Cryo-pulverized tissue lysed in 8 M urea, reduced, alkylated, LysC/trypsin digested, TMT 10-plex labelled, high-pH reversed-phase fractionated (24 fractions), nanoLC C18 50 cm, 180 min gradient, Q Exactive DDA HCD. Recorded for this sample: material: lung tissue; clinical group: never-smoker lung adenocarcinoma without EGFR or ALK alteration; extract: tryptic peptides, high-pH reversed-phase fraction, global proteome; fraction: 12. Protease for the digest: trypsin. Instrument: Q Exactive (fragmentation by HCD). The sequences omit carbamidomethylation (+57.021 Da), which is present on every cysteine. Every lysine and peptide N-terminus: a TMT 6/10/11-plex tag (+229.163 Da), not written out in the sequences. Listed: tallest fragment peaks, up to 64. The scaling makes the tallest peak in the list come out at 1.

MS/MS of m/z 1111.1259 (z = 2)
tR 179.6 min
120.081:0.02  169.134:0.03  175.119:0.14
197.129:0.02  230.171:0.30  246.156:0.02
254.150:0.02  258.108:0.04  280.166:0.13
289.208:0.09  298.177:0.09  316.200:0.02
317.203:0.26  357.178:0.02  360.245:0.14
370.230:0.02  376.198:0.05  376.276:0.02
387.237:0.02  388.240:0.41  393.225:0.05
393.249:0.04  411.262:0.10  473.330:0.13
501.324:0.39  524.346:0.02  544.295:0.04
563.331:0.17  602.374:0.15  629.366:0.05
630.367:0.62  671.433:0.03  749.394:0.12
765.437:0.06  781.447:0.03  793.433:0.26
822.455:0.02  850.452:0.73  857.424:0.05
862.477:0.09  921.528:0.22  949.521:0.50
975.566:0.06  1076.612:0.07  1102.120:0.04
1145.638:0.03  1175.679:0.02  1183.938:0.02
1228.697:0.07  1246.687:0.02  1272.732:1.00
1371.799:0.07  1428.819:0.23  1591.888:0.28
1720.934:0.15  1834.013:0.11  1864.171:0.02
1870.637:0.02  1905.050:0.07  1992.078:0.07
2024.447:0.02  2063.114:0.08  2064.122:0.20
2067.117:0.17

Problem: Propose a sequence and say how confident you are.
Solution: SALEYGVPVTLIGEAVFAR [99%]

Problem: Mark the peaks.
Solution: [(175.119, "y1"), (246.156, "y2"), (393.225, "y3"), (563.331, "y5"), (749.394, "y7"), (862.477, "y8"), (975.566, "y9"), (1076.612, "y10"), (1175.679, "y11"), (1272.732, "y12"), (1371.799, "y13"), (1428.819, "y14"), (1591.888, "y15"), (1720.934, "y16"), (1834.013, "y17"), (1905.050, "y18"), (317.203, "b1"), (388.240, "b2"), (501.324, "b3"), (630.367, "b4"), (793.433, "b5"), (850.452, "b6"), (949.521, "b7"), (1145.638, "b9"), (1246.687, "b10"), (376.198, "y3-NH3"), (370.230, "b2-H2O"), (289.208, "a1"), (360.245, "a2"), (473.330, "a3"), (602.374, "a4"), (765.437, "a5"), (822.455, "a6"), (921.528, "a7"), (1102.120, "p-H2O++"), (169.134, "VP-CO internal"), (197.129, "VP internal"), (254.150, "GVP internal"), (258.108, "GEA internal"), (280.166, "PVT-H2O internal"), (298.177, "PVT internal"), (357.178, "GEAV internal"), (411.262, "PVTL internal"), (524.346, "PVTLI internal"), (120.081, "Imm-F"), (230.171, "intact tag")]

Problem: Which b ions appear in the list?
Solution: b1, b2, b3, b4, b5, b6, b7, b9 and b10.

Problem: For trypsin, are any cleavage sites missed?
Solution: None present.

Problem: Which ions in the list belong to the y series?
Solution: y1, y2, y3, y5, y7, y8, y9, y10, y11, y12, y13, y14, y15, y16, y17 and y18.

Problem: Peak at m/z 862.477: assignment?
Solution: You are looking at y8 at m/z 862.477, which corresponds to the last 8 residues (IGEAVFAR), charge 1+.